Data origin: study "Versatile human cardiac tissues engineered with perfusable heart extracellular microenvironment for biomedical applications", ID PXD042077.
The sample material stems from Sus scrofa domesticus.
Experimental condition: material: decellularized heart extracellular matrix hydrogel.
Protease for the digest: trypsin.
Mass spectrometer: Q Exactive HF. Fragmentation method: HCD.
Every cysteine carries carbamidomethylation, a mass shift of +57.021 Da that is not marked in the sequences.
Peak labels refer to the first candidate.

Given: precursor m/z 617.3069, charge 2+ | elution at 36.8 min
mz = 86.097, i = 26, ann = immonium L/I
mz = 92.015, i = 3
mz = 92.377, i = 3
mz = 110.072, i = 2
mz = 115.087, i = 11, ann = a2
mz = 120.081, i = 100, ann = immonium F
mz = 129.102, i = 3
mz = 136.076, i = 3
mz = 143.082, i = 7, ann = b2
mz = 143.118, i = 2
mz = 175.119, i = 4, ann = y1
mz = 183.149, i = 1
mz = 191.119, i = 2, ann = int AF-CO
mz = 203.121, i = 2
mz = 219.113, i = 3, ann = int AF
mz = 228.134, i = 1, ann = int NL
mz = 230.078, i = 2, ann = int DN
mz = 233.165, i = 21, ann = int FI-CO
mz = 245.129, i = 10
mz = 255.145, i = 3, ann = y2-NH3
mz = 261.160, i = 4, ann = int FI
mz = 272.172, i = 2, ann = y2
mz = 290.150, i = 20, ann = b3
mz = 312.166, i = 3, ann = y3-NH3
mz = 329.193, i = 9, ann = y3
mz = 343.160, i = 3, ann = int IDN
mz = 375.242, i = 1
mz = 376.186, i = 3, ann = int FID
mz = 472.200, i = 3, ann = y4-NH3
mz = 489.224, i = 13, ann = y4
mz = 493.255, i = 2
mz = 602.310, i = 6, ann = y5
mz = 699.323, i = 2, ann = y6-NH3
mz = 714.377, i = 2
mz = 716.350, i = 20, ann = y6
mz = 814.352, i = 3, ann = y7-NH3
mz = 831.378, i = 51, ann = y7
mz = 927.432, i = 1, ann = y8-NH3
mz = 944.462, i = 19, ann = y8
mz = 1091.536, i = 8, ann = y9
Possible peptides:
* AAFIDNLCGPR, 99%
PTMs: only the fixed ones
Calculated mass: 1232.5972 Da
Precursor mass error: +1.7 ppm
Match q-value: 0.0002
Protein's organism: Sus scrofa
Precursor neutral mass: 1232.599 Da